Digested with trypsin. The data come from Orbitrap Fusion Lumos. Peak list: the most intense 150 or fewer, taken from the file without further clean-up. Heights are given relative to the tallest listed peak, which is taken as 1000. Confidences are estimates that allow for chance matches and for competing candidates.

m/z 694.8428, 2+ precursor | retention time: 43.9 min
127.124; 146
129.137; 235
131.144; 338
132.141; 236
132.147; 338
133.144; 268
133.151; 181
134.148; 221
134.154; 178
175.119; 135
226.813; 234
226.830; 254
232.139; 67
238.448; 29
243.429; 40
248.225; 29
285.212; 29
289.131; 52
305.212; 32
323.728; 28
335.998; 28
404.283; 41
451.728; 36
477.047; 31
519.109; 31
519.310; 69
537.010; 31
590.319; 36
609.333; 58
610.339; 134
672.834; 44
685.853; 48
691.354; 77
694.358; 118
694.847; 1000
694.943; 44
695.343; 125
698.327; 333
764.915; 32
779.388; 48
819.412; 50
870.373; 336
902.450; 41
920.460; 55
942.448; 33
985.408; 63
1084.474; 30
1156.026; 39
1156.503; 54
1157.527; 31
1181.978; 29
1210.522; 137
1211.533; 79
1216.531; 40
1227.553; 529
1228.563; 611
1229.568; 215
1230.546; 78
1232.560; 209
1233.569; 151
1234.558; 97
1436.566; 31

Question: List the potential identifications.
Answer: (tmtpro)-VDGDQTYMR (0.99)

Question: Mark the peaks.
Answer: 127.124 is tag reporter, 129.137 is tag reporter, 131.144 is tag reporter, 132.141 is tag reporter, 132.147 is tag reporter, 133.144 is tag reporter, 133.151 is tag reporter, 134.148 is tag reporter, 134.154 is tag reporter, 175.119 is y1, 289.131 is y2-NH3, 305.212 is intact tag, 404.283 is b1, 519.310 is b2, 691.354 is b4, 694.847 is parent++, 695.343 is parent++ isotope, 698.327 is y5, 819.412 is b5, 870.373 is y7, 902.450 is b6-H2O, 920.460 is b6, 985.408 is y8